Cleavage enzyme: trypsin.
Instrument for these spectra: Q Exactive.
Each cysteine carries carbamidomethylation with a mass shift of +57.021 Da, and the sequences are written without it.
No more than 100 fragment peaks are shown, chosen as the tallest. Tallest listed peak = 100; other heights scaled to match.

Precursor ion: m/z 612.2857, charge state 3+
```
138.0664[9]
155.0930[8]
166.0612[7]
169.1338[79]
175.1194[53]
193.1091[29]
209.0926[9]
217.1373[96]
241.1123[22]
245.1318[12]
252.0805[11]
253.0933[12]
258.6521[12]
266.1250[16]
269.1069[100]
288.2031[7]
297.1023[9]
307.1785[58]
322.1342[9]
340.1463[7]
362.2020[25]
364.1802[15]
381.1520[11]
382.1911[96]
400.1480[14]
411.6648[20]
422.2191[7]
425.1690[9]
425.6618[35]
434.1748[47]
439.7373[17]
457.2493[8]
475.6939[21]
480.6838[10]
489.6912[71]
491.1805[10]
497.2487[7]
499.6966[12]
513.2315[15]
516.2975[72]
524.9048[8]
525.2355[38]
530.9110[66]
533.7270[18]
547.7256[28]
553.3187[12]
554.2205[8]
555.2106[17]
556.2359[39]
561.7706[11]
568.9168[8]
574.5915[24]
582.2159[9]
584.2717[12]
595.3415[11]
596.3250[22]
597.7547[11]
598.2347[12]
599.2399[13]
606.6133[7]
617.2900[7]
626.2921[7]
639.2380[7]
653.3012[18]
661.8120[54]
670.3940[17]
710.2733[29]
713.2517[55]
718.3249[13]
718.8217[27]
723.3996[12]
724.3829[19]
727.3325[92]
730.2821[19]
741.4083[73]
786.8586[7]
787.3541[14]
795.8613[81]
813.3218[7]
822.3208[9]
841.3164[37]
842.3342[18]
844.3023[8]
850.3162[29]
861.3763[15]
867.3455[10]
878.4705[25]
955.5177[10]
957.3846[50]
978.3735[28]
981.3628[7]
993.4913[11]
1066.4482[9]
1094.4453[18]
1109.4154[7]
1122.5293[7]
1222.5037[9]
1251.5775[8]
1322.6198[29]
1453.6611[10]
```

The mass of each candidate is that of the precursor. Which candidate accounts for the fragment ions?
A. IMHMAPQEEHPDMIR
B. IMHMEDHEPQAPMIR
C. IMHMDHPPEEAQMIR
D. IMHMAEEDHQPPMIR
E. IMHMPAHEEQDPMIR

Answer: D

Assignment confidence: confident
Ions assigned: {"175.1194": "y1", "217.1373": "a2", "241.1123": "int(MH-CO)", "245.1318": "b2", "253.0933": "int(DH)", "258.6521": "y4++", "266.1250": "int(HQ)", "269.1069": "int(MH)", "288.2031": "y2", "307.1785": "y5++", "340.1463": "int(HMA)", "364.1802": "b3-H2O", "381.1520": "int(DHQ)", "382.1911": "b3", "400.1480": "int(MHM)", "439.7373": "y7++", "497.2487": "y8++", "513.2315": "b4", "516.2975": "y4", "530.9110": "y13+++", "547.7256": "b9++", "561.7706": "y9++", "574.5915": "y14+++", "584.2717": "b5", "596.3250": "y5-NH3", "606.6133": "precursor-NH3+++", "617.2900": "y10-H2O++", "626.2921": "y10++", "653.3012": "y11-NH3++", "661.8120": "y11++", "718.3249": "y12-H2O++", "718.8217": "y12-NH3++", "724.3829": "y6-NH3", "727.3325": "y12++", "741.4083": "y6", "786.8586": "y13-H2O++", "787.3541": "y13-NH3++", "795.8613": "y13++", "861.3763": "y14++", "878.4705": "y7", "957.3846": "b8", "993.4913": "y8", "1066.4482": "a9", "1094.4453": "b9", "1122.5293": "y9", "1222.5037": "b10", "1251.5775": "y10", "1322.6198": "y11", "1453.6611": "y12"}